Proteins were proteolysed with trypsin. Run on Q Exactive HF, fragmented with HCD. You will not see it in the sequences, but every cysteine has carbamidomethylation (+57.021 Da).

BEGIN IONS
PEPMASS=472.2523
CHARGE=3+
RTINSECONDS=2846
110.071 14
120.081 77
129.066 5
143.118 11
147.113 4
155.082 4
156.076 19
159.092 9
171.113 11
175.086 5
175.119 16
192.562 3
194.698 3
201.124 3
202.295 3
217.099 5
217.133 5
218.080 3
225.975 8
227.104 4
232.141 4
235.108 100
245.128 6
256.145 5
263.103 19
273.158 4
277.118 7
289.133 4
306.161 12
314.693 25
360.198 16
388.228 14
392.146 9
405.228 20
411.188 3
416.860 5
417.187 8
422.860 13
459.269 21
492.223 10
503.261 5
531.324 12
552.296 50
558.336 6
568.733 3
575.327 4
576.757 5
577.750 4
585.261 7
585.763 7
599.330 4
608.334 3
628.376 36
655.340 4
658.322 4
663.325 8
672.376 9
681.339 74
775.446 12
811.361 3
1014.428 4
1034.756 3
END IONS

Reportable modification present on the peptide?
No reportable modification.

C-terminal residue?
Arginine, written R.

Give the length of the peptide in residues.
14 residues.

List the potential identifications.
AGAPEGLFNVVQGR
Certainty: high

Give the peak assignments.
175.119: y1
232.141: y2
360.198: y3
459.269: y4
558.336: y5
672.376: y6
608.334: y11(2+)
129.066: b2
655.340: y6-NH3
599.330: y11-H2O(2+)
658.322: internal-PEGLFN
120.081: immonium F